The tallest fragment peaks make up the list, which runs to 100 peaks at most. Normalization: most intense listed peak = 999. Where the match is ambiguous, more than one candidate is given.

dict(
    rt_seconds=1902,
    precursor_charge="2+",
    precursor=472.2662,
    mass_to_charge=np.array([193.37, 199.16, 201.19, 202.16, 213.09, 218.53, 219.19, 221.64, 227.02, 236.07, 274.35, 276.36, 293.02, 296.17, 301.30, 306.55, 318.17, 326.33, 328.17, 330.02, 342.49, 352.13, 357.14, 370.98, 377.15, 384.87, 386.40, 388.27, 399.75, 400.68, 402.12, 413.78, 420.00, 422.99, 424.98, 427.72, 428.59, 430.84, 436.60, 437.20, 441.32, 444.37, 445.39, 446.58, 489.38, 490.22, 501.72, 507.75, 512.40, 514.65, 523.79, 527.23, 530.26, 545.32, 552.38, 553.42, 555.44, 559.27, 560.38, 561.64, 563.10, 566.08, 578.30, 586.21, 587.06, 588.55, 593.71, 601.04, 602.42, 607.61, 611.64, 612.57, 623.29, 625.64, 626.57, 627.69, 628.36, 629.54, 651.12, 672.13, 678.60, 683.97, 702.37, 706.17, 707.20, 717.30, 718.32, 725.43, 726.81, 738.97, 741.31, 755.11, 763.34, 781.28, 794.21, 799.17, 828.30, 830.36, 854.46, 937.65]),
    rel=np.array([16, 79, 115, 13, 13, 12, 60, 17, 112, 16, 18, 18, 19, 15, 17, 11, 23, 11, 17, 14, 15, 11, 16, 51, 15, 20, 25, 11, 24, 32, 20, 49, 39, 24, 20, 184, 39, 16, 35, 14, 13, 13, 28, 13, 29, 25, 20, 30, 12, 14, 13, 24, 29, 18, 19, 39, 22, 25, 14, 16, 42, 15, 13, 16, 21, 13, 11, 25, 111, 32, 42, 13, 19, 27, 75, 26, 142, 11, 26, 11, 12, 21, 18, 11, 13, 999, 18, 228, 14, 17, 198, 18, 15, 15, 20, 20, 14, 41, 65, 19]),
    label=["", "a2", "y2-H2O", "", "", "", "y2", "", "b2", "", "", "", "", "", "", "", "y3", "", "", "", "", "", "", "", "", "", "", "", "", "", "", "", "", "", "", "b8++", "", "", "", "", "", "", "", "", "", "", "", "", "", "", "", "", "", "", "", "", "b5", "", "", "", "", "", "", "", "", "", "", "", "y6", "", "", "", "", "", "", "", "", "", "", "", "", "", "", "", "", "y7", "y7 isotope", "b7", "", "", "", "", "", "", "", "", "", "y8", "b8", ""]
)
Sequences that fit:
  IIN[+0.9840]GRAVEA, near certain
Mods: deamidation on N3
Elemental formula: C40H70N12O14
Error: +4.7 ppm
Explained intensity: 49%
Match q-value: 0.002
From protein: Isocitrate dehydrogenase [NAD] subunit gamma 1, mitochondrial (Idh3g, P70404)
Measured neutral mass: 942.518 Da

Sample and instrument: The origin of the sample is Mus musculus. Conditions of this sample: material: heart ventricle lysate. Proteins were subjected to digestion with trypsin. The instrument in this experiment was LTQ Orbitrap Discovery; ions were fragmented by CID. Fragment tolerance: 0.5 m/z.